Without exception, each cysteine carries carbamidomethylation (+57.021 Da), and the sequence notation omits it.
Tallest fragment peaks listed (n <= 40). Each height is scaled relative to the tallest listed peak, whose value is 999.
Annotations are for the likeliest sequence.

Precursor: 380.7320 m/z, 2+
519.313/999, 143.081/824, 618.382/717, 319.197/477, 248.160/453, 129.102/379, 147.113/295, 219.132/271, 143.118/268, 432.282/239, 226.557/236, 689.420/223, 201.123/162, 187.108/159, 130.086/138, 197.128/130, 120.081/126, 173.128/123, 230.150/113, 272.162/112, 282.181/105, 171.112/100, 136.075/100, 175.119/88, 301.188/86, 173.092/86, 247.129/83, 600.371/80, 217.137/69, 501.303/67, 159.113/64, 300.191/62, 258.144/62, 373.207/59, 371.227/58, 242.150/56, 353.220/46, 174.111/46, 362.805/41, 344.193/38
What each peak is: 147.11 = y1 | 248.16 = y2 | 319.20 = y3 | 432.28 = y4 | 519.31 = y5 | 618.38 = y6 | 689.42 = y7 | 143.08 = b2 | 242.15 = b3 | 129.10 = y1-H2O | 130.09 = y1-NH3 | 230.15 = y2-H2O | 301.19 = y3-H2O | 501.30 = y5-H2O | 600.37 = y6-H2O | 143.12 = int AV-CO | 159.11 = int VS-CO | 171.11 = int AV | 173.09 = int AT | 173.13 = int SI-CO | 187.11 = int VS | 201.12 = int SI | 258.14 = int AVS | 272.16 = int SIA | 282.18 = int VSI-H2O | 300.19 = int VSI | 371.23 = int AVSI | 373.21 = int SIAT
Interpretation: AAVSIATK (99%)
Modified residues: none; Mass error: +0.5 ppm; Intensity explained: 84%; Bond coverage: 7 of 7; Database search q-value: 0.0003; Protein match: MarR family transcriptional regulator (CBS1_06520, A0ABX5QSC2); Location: 83-90; Residues the ladder does not order: none

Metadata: The biological source of the sample is Fervidobacterium changbaicum. Conditions of this sample: strain: CBS-1; genome: CP026721. Proteolysis: trypsin. Run on Orbitrap Exploris 480.